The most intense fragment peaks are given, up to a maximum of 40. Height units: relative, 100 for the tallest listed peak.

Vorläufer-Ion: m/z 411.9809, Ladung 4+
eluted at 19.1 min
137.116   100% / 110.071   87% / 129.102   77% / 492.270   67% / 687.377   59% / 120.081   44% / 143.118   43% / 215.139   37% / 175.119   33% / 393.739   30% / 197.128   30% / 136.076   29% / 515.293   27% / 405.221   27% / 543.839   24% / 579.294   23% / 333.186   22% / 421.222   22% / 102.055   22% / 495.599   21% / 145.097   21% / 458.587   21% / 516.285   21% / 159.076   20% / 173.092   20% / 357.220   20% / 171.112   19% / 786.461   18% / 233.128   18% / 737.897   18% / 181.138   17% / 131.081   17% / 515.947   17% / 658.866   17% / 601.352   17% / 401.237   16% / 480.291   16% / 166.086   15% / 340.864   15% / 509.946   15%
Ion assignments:
- 175.119: y1
- 333.186: y3
- 543.839: y9^2
- 601.352: y10^2
- 401.237: y10^3
- 658.866: y11^2
- 687.377: y12^2
- 458.587: y12^3
- 737.897: y13^2
- 492.270: y13^3
- 515.947: y14^3
- 171.112: b2
- 143.118: a2
- 516.285: y14^3 M+1
Likeliest peptide: VATGDDKKRIIDSAR (very high)
Modified residues: none
Elemental formula: C68H121N23O24
Calculated monoisotopic mass: 1643.8955 Da
Bonds covered: 8 of 14
Protein: 14-3-3 protein sigma (SFN, P31947)
Protein's organism: Homo sapiens
Neutral mass: 1643.894 Da

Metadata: The sample was taken from Homo sapiens. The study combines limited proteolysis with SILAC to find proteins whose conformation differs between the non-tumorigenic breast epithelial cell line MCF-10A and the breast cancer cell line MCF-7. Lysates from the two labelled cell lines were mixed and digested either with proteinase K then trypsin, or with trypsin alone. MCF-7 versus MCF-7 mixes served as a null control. Sample conditions: material: cell lysate; method: SILAC, Q Exactive; silac pair: MCF-10A vs MCF-7. Fragmentation by HCD.